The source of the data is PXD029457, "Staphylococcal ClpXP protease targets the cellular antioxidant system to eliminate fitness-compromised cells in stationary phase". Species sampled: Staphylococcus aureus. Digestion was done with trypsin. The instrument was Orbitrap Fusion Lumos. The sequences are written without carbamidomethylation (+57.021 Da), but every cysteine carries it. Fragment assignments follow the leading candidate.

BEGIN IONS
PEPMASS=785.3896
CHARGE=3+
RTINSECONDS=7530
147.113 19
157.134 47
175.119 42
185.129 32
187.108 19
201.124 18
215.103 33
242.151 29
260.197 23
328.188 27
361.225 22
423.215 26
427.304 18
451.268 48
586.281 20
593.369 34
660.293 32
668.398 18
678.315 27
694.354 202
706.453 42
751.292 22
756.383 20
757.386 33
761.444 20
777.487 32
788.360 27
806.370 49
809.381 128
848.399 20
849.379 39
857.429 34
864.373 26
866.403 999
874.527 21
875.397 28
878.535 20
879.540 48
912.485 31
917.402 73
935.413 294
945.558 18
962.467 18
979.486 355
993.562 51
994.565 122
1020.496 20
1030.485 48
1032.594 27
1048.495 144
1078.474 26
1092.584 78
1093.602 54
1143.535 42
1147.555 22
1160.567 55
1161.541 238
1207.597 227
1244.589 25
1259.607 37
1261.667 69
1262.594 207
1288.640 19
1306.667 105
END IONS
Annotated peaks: {"175.119": "y1", "451.268": "y3", "694.354": "y5", "809.381": "y6", "866.403": "y7", "979.486": "y8", "1207.597": "y10", "1306.667": "y11", "185.129": "b2", "242.151": "b3", "678.315": "b7", "806.370": "b8", "935.413": "b9", "1048.495": "b10", "1262.594": "b12", "848.399": "y7-H2O", "849.379": "y7-NH3", "962.467": "y8-NH3", "788.360": "b8-H2O", "917.402": "b9-H2O", "1030.485": "b10-H2O", "1244.589": "b12-H2O", "157.134": "a2", "1020.496": "a10", "187.108": "int VD-CO", "215.103": "int VD", "328.188": "int IVD"}
Top hit: ALGFSSDQEIVDLLGDNEYLR, probability 0.99
PTMs: none; Intensity explained: 69%; Backbone bonds with an ion: 14 of 20; Source protein: DNA-directed RNA polymerase subunit beta (rpoB, Q932F8); Protein positions: 198-218; Protein's organism: Staphylococcus aureus; Neutral mass: 2353.147 Da; Order taken from the database: A1-L2, F4-D7, N17-E18, Y19-L20
Probably mixed in: WVHYGLTSTDVVDTALSFVIK [z=3] - y1 147.113, y2 260.197, b3 423.215, b4 586.281, y5 593.369, y6 706.453, b6 756.383, y7 777.487, b7 857.429, y8 878.535, y9 993.562, b11 1259.607